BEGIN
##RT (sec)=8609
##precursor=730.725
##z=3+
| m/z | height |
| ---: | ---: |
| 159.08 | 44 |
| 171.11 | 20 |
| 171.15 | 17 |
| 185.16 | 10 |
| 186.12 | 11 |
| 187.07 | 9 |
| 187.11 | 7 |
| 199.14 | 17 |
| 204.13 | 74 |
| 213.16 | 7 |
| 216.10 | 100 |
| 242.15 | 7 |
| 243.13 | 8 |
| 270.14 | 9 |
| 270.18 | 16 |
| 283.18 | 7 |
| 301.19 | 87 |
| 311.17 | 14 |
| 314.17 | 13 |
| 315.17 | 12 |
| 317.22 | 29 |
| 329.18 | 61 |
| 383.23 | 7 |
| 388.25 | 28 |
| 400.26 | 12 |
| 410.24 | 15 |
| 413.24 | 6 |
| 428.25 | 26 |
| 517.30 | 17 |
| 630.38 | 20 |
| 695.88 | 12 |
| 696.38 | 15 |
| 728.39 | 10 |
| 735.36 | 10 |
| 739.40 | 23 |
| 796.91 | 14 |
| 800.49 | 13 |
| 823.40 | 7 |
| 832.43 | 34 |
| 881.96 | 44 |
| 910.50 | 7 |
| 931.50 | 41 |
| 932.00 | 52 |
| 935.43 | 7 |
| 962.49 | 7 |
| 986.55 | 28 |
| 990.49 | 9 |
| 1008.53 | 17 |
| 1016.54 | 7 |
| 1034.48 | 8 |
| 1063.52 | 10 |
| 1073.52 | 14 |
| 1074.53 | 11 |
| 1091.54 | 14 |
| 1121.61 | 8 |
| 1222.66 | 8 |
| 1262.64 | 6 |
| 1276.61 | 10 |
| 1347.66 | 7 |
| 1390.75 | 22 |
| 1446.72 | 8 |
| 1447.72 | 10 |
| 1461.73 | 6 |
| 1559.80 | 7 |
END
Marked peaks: no ion series assigned
Peptide call: unidentified
Measured neutral mass: 2189.153 Da

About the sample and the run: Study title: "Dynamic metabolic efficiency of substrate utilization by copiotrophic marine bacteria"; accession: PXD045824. Species listed for the study: Alteromonas macleodii and Ruegeria pomeroyi DSS-3. Protein extracts, tryptic digest; trap and C18 Reprosil-Gold nanoLC column, 190 min formic acid/acetonitrile gradient; Orbitrap Fusion, orbitrap MS1 at 240000 resolution, data-dependent ion-trap MS/MS, label-free. Recorded for this sample: strain: DSS-3; material: cells; medium: acetate. The protease used was trypsin. Acquisition was done on Orbitrap Fusion.